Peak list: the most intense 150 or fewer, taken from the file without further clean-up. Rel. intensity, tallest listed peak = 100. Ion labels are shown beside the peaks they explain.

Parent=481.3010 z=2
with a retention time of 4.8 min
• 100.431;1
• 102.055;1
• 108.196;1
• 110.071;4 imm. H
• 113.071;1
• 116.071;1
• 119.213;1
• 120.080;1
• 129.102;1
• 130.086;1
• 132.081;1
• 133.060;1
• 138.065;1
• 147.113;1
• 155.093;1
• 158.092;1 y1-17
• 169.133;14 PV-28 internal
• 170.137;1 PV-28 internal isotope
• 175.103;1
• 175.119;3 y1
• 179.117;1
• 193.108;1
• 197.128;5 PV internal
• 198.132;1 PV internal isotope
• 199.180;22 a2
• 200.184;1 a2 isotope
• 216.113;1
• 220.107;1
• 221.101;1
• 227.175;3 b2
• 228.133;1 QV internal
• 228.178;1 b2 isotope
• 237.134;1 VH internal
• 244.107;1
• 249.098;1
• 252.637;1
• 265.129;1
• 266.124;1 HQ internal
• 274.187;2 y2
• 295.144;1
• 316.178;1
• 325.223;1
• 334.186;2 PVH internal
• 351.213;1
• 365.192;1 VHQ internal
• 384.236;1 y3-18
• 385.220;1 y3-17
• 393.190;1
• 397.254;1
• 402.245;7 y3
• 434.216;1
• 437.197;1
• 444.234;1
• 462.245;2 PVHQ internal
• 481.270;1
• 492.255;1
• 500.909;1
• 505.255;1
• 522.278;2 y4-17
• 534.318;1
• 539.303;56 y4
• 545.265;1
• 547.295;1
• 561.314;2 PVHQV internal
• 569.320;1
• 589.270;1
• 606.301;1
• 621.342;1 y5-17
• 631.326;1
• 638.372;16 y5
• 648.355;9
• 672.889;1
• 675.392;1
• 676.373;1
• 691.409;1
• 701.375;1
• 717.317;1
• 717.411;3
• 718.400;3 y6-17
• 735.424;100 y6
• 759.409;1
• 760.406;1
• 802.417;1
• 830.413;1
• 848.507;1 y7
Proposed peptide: LIPVHQVR (confident)
Modified residues: none
Calculated mass: 960.5869 Da
Mass error: +0.6 ppm
Matched intensity: 89%
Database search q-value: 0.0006
Precursor neutral mass: 960.587 Da

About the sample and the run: Digest: trypsin. Acquisition instrument: Orbitrap Fusion Lumos.